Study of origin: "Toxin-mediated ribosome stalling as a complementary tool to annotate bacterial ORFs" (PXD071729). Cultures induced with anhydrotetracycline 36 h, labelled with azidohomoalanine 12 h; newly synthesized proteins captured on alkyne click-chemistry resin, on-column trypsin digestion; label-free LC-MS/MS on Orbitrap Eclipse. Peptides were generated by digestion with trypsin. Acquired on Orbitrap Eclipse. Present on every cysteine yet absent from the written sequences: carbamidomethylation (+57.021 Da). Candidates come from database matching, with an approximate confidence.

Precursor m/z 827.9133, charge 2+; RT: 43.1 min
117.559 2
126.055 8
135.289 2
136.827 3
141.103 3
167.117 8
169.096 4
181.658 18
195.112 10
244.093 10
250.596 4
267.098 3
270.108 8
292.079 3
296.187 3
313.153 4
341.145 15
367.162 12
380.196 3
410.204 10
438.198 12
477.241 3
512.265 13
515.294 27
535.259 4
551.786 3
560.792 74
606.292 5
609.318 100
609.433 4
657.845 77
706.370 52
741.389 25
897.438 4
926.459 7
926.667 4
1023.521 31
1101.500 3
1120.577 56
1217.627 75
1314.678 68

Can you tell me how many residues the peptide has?
17 residues.

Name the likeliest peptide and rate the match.
GDAPPPPPGQPEPGVSR (99%)

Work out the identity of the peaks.
141.10 -> int(AP-CO), 167.12 -> int(PP-CO), 169.10 -> int(AP), 195.11 -> int(PP), 244.09 -> b3, 313.15 -> a4, 341.15 -> b4, 380.20 -> int(PPGQ), 410.20 -> a5, 438.20 -> b5, 512.27 -> y10++, 515.29 -> y5, 551.79 -> y11-H2O++, 560.79 -> y11++, 606.29 -> int(PPGQPE), 609.32 -> y12++, 657.85 -> y13++, 706.37 -> y14++, 741.39 -> y7, 1023.52 -> y10, 1120.58 -> y11, 1217.63 -> y12, 1314.68 -> y13

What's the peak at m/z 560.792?
Ion: y11++. m/z: 560.792. Corresponds to the last 11 residues (PPGQPEPGVSR), charge 2+.

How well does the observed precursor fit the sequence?
Calculated m/z: 827.9128; error: +0.6 ppm.